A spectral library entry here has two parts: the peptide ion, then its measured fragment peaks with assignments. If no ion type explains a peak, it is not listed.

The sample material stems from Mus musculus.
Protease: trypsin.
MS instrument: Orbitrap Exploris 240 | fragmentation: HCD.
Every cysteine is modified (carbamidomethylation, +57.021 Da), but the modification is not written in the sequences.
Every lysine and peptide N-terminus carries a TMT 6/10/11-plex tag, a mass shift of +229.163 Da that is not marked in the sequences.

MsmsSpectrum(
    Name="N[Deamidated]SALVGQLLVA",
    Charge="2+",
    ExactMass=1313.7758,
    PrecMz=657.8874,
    peak_mz=[157.095, 186.084, 189.120, 199.177, 227.172, 230.166, 285.151, 299.167, 345.191, 432.222, 503.258, 588.346, 616.340, 687.415, 697.399, 715.406, 772.427, 872.488, 900.483, 985.569, 1013.566],
    rel=[40, 125, 46, 26, 19, 78, 59, 19, 181, 21, 173, 71, 999, 30, 23, 458, 255, 133, 693, 29, 105],
    ion=["internal-VG", "internal-GQ", "y(2)", "internal-LL-CO", "internal-LL", "cleaved tag", "internal-VGQ", "internal-GQL", "b(1)", "b(2)", "b(3)", "a(4)", "b(4)", "a(5)", "b(5)-H2O", "b(5)", "b(6)", "a(7)", "b(7)", "a(8)", "b(8)"]
)
Conf.: 0.99

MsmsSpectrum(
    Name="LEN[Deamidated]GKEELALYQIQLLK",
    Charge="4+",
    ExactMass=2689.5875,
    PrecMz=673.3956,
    peak_mz=[136.074, 230.166, 242.146, 292.125, 376.270, 489.352, 501.297, 565.819, 587.314, 602.434, 630.338, 686.878, 712.480, 713.464, 722.396, 730.489, 778.937, 843.576, 860.467, 924.496],
    rel=[412, 170, 47, 53, 412, 408, 36, 109, 87, 323, 415, 419, 28, 93, 999, 228, 617, 50, 166, 184],
    ion=["Imm-Y", "cleaved tag", "internal-QI", "internal-YQ", "y(1)", "y(2)", "b(5)++", "b(6)++", "b(3)", "y(3)", "b(7)++", "b(8)++", "y(4)-H2O", "y(4)-NH3", "b(9)++", "y(4)", "b(10)++", "y(5)", "b(11)++", "b(12)++"]
)
Conf.: 0.95

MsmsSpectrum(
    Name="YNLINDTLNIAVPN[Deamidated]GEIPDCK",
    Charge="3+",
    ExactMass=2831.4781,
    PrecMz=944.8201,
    peak_mz=[200.136, 228.131, 230.073, 230.166, 270.104, 302.093, 376.270, 399.144, 507.270, 512.226, 536.298, 620.351, 630.299, 733.432, 748.373, 847.474, 861.456, 962.498, 1045.531, 1047.516, 1063.543, 1162.539, 1176.628, 1241.584, 1259.591, 1290.667],
    rel=[80, 187, 68, 279, 76, 63, 144, 243, 135, 89, 357, 448, 188, 632, 999, 168, 101, 396, 240, 276, 286, 87, 113, 66, 355, 240],
    ion=["internal-NL-CO", "internal-NL", "internal-ND", "cleaved tag", "internal-PN[Deamidated]G", "internal-N[Deamidated]GE", "y(1)", "internal-PN[Deamidated]GE", "b(2)", "internal-PN[Deamidated]GEI", "y(2)", "b(3)", "y(9)++", "b(4)", "y(4)", "b(5)", "y(5)", "b(6)", "b(7)-H2O", "y(7)", "b(7)", "y(8)", "b(8)", "y(9)-H2O", "y(9)", "b(9)"]
)
Conf.: 0.99